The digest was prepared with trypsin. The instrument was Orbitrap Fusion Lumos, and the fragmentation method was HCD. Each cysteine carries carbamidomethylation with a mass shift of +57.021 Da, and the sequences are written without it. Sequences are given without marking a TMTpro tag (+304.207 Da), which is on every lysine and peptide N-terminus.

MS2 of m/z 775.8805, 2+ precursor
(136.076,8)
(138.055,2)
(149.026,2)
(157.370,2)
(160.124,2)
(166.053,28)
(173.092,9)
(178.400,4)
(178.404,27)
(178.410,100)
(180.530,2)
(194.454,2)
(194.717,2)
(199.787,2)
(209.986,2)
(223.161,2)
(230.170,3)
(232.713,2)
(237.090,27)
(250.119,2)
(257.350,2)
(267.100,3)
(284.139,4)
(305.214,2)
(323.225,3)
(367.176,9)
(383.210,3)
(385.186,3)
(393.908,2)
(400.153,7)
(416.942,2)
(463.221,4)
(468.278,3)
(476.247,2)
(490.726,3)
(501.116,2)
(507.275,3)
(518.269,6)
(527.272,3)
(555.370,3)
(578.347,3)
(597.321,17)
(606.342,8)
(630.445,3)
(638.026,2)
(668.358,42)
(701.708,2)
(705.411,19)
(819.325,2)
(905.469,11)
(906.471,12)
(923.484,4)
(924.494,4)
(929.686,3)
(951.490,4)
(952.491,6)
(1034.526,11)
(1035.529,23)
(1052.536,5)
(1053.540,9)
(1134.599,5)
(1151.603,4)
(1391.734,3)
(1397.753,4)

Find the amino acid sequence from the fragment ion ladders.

The precursor sits at m/z 775.8805 with charge 2+, so the neutral mass is 1549.746 Da.

Here is the y series, read from the C-terminus and starting from water plus a proton (19.018):
y1 166.053: +147.035 = M(+15.99)
y2 237.090: +71.037 = A
y3 400.153: +163.063 = Y
How far from the last y ion to MH+? 1150.60 = a stretch of undetermined residues

Reading from the N-terminal end, the b series starts at a proton (1.007):
b1 468.278: +467.271 = Y with the terminal +304.21
b2 597.321: +129.043 = E
b3 668.358: +71.037 = A
b5 951.490: +283.132 = a gap, perhaps P + W
b6 1052.536: +101.046 = T
b7 1151.603: +99.067 = V
MH+ - H2O - last b ion: 381.14 = a stretch of undetermined residues

From these steps alone: YEA{283.132}TVYAM[Oxidation].

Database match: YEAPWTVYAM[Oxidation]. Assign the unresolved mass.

PW accounts for the 283.132 gap (calc. 283.132).
Peptide mass: 1549.745 Da (calculated).

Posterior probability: 99%
Marked peaks: 166.053 -> y1; 237.090 -> y2; 400.153 -> y3; 468.278 -> b1; 597.321 -> b2; 668.358 -> b3; 951.490 -> b5; 1052.536 -> b6; 1151.603 -> b7; 173.092 -> y2-CH4SO; 1034.526 -> b6-H2O; 367.176 -> int PWT-H2O; 385.186 -> int PWT; 136.076 -> imm. Y; 305.214 -> whole tag